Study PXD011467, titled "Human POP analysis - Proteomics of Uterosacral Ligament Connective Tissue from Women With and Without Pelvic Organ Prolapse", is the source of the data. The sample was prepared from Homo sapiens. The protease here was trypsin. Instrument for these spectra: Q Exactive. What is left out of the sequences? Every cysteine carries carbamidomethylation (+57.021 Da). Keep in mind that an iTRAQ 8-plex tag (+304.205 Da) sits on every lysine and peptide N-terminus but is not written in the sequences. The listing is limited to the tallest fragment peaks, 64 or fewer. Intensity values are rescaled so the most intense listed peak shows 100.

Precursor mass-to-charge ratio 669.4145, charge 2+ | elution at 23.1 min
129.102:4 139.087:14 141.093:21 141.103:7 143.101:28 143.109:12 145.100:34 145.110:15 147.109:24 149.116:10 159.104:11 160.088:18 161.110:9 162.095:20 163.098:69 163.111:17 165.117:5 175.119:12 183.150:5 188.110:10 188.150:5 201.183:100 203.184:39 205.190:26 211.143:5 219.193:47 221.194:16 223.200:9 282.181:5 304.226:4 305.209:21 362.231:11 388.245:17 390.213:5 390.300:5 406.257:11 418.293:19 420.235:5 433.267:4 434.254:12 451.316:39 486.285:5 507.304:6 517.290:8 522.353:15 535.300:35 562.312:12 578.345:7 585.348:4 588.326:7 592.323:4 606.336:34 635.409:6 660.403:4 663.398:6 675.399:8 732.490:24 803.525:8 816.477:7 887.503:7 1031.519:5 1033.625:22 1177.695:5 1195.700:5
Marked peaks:
ion	m/z
y1 +K	451.316
y2 +A	522.353
y4 +PL	732.490
y5 +A	803.525
b1 +T	406.257
b2 +E	535.300
b3 +A	606.336
b5 +PL	816.477
b6 +A	887.503
b2-18	517.290
b3-18	588.326
a2	507.304
a3	578.345
p-18^2	660.403
int(APL)	282.181
cleaved tag	305.209
Putative peptide: TEAPLAK
Assignment confidence: highly likely, 95%
Modifications: only the fixed ones
Monoisotopic mass: 1336.8176 Da
Mass error: -2.3 ppm
Matched intensity: 24%
Backbone bonds with an ion: 5 of 6
Residues the ladder does not order: P4-L5